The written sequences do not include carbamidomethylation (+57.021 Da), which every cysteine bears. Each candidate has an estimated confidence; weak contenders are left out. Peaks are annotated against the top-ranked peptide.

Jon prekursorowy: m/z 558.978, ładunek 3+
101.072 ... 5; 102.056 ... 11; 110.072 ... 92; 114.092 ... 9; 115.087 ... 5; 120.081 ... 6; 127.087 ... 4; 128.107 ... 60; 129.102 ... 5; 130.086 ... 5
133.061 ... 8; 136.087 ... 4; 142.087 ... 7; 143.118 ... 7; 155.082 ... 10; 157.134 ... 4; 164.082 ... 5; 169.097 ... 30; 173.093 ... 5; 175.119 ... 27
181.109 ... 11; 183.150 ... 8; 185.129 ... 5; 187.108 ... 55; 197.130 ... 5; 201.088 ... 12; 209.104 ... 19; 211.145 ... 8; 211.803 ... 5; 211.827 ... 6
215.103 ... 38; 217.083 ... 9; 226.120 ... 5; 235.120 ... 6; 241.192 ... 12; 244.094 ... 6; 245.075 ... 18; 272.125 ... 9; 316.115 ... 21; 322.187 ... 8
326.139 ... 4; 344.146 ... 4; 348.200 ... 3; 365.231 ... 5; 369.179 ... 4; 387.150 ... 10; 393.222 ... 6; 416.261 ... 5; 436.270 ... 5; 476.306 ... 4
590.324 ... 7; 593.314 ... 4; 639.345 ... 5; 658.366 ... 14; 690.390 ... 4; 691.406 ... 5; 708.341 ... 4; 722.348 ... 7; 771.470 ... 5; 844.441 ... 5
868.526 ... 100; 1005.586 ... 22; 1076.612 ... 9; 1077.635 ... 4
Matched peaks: 101.072: Q immonium; 102.056: E immonium; 110.072: H immonium; 157.134: internal AL-CO; 173.093: internal EA-CO; 175.119: y1; 181.109: internal AH-CO; 183.150: internal PL-CO; 185.129: internal AL; 187.108: a2; 201.088: internal EA; 209.104: internal AH; 211.145: internal PL; 215.103: b2; 217.083: internal DE-CO; 235.120: internal HP; 245.075: internal DE; 272.125: internal EAA; 316.115: internal DEA; 322.187: internal LAH; 344.146: b3; 348.200: internal HPL; 387.150: internal DEAA; 393.222: internal ALAH; 416.261: y3; 771.470: y6; 868.526: y7; 1005.586: y8; 1076.612: y9
Rank 1: VDEAALAHPLLEQLR
Confidence in the match: 99%
Mods: none
Chemical formula: C74H123N21O23
Bond coverage: 8 of 14
Protein match: Methionine--tRNA ligase (metG, Q0K7K0)
Protein positions: 412-426
Protein's organism: Cupriavidus necator
Precursor neutral mass: 1673.912 Da
Order not shown by the fragments: V1-D2, A4-L6, L10-E12, Q13-L14

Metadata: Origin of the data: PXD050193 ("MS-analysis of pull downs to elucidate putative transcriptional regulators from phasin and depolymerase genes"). The biological material was derived from Cupriavidus necator H16. Experimental condition: strain: Re2058/pCB113 (derived from H16); material: promoter pull-down eluate from crude protein extract; medium: mineral salts medium with canola oil and urea; treatment: promoter DNA pull-down. Enzyme used for proteolysis: trypsin. The peptides were measured on Q Exactive HF. The peak lists were processed by MaxQuant, which moves fragments of known charge to their 1+ m/z.